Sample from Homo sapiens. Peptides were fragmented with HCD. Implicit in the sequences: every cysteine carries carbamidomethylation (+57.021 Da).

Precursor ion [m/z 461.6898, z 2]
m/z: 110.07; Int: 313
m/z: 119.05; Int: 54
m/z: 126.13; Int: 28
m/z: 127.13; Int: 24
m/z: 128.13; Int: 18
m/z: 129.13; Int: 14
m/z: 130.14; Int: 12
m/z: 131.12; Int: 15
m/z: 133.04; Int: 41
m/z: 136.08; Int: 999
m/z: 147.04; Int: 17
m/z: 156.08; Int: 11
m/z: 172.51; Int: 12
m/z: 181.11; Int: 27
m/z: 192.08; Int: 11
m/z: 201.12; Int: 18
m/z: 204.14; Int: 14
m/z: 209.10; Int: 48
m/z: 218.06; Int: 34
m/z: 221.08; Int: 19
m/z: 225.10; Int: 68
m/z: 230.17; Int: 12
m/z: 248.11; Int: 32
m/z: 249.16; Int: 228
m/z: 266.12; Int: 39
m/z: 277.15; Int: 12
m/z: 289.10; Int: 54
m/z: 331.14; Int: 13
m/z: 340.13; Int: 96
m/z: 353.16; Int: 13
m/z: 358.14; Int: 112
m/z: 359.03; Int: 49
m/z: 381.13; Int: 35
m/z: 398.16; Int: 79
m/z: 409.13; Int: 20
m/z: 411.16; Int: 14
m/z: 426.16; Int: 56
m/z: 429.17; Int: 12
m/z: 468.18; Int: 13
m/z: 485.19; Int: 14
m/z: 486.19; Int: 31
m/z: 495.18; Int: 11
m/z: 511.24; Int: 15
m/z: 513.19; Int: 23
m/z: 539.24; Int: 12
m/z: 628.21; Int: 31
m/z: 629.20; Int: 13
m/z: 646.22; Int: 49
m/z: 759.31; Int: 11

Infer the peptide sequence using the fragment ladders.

With a charge of 2+, the precursor at m/z 461.6898 amounts to 921.365 Da as a neutral molecule.

y fragments, read from the C-terminus, starting with one water and one proton (19.018):
y2 221.08: +202.06 = a gap that fits A + M, or D + S (order open)
y3 358.14: +137.06 = H
y4 429.17: +71.03 = A
y5 486.19: +57.02 = G
y6 646.22: +160.03 = C(+57.02)
y7 759.31: +113.09 = L/I
Delta mass, final y ion to intact peptide (MH+): 163.06 = Y

Result: YLCGAH<gap 202.06>, incomplete where a mass is shown. Read L as L or I.

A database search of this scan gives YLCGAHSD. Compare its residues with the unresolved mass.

Gap 202.06 -> SD (202.059)
Total: 921.365 Da calculated, 921.365 Da from the precursor.

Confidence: firm, 99%
What each peak is: {"221.08": "y2", "358.14": "y3", "429.17": "y4", "486.19": "y5", "646.22": "y6", "759.31": "y7", "277.15": "b2", "340.13": "y3-H2O", "411.16": "y4-H2O", "468.18": "y5-H2O", "628.21": "y6-H2O", "249.16": "a2", "181.11": "internal-AH-CO", "209.10": "internal-AH", "218.06": "internal-CG", "225.10": "internal-HS", "266.12": "internal-GAH", "289.10": "internal-CGA", "331.14": "internal-LCG", "353.16": "internal-GAHS", "426.16": "internal-CGAH", "110.07": "imm(H)", "133.04": "imm(C(cam))", "136.08": "imm(Y)"}